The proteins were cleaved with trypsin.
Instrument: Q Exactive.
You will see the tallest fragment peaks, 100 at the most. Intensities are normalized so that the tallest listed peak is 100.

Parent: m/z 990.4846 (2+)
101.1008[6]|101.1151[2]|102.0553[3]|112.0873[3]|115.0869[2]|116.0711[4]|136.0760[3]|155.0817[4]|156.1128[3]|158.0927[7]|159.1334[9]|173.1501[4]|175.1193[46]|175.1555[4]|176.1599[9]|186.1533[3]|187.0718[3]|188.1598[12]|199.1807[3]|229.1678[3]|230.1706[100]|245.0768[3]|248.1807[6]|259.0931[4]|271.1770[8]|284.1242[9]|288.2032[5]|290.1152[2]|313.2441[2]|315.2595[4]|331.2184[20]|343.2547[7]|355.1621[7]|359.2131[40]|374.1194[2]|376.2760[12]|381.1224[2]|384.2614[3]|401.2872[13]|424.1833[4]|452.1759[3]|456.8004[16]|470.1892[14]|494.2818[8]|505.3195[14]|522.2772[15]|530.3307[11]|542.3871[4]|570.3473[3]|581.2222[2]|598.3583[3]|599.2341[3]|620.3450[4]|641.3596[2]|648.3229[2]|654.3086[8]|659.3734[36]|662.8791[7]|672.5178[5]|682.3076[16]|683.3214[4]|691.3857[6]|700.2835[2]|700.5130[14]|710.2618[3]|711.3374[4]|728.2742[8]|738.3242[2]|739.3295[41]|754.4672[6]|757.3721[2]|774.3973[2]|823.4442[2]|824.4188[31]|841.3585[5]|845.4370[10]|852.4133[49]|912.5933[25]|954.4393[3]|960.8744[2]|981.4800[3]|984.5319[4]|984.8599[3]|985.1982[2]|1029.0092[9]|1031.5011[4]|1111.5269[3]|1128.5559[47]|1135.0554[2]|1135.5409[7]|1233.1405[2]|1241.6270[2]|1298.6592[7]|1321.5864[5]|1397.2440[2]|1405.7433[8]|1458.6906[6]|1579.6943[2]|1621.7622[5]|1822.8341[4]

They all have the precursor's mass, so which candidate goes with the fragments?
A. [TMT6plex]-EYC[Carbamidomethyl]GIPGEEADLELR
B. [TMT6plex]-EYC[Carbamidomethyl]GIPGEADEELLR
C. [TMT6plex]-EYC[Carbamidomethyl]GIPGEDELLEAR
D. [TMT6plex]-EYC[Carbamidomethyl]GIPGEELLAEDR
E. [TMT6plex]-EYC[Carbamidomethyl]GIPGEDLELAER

Answer: B

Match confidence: very high
Explained peaks: 175.1193 [y1 +R] | 288.2032 [y2 +L] | 401.2872 [y3 +L] | 530.3307 [y4 +E] | 659.3734 [y5 +E] | 774.3973 [y6 +D] | 845.4370 [y7 +A] | 1031.5011 [y9 +GE] | 1128.5559 [y10 +P] | 1298.6592 [y12 +GI] | 1458.6906 [y13 +C[Carbamidomethyl]] | 1621.7622 [y14 +Y] | 359.2131 [b1 +[TMT6plex]-E] | 522.2772 [b2 +Y] | 682.3076 [b3 +C[Carbamidomethyl]] | 739.3295 [b4 +G] | 852.4133 [b5 +I] | 1135.5409 [b8 +PGE] | 1321.5864 [b10 +AD] | 158.0927 [y1-NH3] | 271.1770 [y2-NH3] | 384.2614 [y3-NH3] | 641.3596 [y5-H2O] | 757.3721 [y6-NH3] | 1111.5269 [y10-NH3] | 331.2184 [a1] | 494.2818 [a2] | 654.3086 [a3] | 711.3374 [a4] | 824.4188 [a5] | 981.4800 [p-H2O++] | 155.0817 [internal-PG] | 187.0718 [internal-GE] | 245.0768 [internal-DE] | 259.0931 [internal-EE] | 284.1242 [internal-PGE] | 355.1621 [internal-PGEA] | 374.1194 [internal-DEE] | 381.1224 [internal-YC[Carbamidomethyl]G] | 470.1892 [internal-PGEAD] | 599.2341 [internal-PGEADE] | 102.0553 [immonium E] | 112.0873 [immonium R-NH3] | 136.0760 [immonium Y] | 230.1706 [cleaved tag]